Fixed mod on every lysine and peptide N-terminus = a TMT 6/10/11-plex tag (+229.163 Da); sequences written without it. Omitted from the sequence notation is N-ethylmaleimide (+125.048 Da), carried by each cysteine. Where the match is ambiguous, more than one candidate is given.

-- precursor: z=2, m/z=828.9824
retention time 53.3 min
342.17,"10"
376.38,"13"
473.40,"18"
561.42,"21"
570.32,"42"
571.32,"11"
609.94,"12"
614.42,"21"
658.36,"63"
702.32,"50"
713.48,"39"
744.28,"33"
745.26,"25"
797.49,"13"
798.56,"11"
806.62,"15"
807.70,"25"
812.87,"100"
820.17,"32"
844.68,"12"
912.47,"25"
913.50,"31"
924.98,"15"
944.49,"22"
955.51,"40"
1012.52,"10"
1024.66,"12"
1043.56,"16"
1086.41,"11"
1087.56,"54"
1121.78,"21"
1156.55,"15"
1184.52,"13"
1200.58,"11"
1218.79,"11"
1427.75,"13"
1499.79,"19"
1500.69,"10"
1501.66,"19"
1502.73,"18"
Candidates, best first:
* GTLLVLEGPGTSQR	probable, 90%
Chemical formula: C69[13C]4H126N19[15N]O23; Explained intensity: 27%; Protein's organism: Mus musculus; Residues whose order the peaks leave open: G1-L3, L6-E7, P9-R14
Peak labels: a3 (473.40), b4 (614.42), y7 (702.32), b5 (713.48), precursor-H2O^2+ (820.17), y9 (944.49), b7 (955.51), b8 (1012.52), y10 (1043.56), y11 (1156.55)

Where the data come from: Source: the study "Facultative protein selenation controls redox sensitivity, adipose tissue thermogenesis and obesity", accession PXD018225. The origin of the sample is Mus musculus. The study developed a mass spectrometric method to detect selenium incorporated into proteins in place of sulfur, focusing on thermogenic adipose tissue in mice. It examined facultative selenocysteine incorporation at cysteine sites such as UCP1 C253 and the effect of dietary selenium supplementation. The digestion used trypsin. Tandem mass spectra were obtained on LTQ Orbitrap Velos by means of CID fragmentation. MS2 resolution: low (0.5 m/z tolerance).